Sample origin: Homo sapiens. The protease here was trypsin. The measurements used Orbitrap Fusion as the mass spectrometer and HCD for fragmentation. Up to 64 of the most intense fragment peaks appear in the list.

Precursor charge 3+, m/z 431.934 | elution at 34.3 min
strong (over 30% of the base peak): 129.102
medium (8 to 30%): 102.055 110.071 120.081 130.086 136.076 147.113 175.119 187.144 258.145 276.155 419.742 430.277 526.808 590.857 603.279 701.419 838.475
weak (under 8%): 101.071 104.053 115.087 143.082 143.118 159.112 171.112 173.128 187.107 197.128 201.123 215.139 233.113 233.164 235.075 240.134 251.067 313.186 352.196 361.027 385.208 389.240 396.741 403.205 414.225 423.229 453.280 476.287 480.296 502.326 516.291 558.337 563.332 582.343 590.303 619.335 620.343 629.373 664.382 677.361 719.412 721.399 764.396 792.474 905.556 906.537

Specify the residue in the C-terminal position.
K, that is, lysine.

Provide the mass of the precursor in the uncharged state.
The expression (m/z − 1.00728) × 3 evaluates to 1292.780 Da.

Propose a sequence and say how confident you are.
  IKTLHAQIIEK: 99%

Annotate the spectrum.
147.113: y(1)
276.155: y(2)
389.240: y(3)
502.326: y(4)
701.419: y(6)
838.475: y(7)
419.742: y(7) 2+
476.287: y(8) 2+
526.808: y(9) 2+
590.857: y(10) 2+
792.474: b(7)
396.741: b(7) 2+
905.556: b(8)
453.280: b(8) 2+
129.102: y(1)-H2O
130.086: y(1)-NH3
258.145: y(2)-H2O
582.343: y(10)-NH3 2+
313.186: internal AQI
352.196: internal TLH
480.296: internal KTLH
101.071: immonium Q
102.055: immonium E
110.071: immonium H

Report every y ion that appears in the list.
y1, y2, y3, y4, y6, y7, y8, y9 and y10.

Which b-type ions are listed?
b7 and b8.

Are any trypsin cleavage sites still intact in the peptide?
1, after K2.

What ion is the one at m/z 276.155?
That's y(2) at m/z 276.155, in other words the last 2 residues (EK), charge 1+.